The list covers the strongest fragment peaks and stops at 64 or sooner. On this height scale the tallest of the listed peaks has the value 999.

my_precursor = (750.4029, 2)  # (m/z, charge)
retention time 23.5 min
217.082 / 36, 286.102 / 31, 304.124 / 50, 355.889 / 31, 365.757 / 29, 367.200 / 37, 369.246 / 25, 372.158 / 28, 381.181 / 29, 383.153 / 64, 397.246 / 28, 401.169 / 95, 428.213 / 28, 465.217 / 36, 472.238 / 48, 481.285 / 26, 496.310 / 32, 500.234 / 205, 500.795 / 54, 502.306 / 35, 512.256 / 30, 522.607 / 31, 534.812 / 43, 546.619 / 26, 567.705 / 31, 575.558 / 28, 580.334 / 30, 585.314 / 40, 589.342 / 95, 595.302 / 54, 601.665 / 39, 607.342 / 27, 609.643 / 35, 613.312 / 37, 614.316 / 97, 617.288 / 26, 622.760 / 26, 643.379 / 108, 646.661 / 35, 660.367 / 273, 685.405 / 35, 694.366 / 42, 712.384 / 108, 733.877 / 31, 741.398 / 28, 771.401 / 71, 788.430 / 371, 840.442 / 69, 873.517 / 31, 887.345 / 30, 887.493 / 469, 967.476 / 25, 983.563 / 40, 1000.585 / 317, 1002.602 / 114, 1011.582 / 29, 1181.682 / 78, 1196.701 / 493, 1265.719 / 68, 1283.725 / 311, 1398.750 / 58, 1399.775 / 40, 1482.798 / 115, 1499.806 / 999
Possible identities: {"TDSPVIVQASAGARK": "99%"}
Formula: C63H110N20O22
Monoisotopic mass: 1498.8104 Da
Error: -12.7 ppm
Intensity explained: 74%
Bond coverage: 10 of 14
Order taken from the database: A11-K15
Assigned peaks:
* 217.082 = b2
* 286.102 = b3-H2O
* 383.153 = b4-H2O
* 401.169 = b4
* 472.238 = a5
* 500.234 = b5
* 500.795 = y10^2
* 502.306 = y5
* 589.342 = y6
* 595.302 = b6-H2O
* 613.312 = b6
* 660.367 = y7
* 694.366 = b7-H2O
* 712.384 = b7
* 741.398 = prec-H2O^2
* 771.401 = y8-NH3
* 788.430 = y8
* 840.442 = b8
* 887.493 = y9
* 983.563 = y10-NH3
* 1000.585 = y10
* 1196.701 = y12
* 1265.719 = y13-H2O
* 1283.725 = y13
* 1398.750 = y14
* 1499.806 = prec

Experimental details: Digestion: trypsin. Instrument: timsTOF Pro.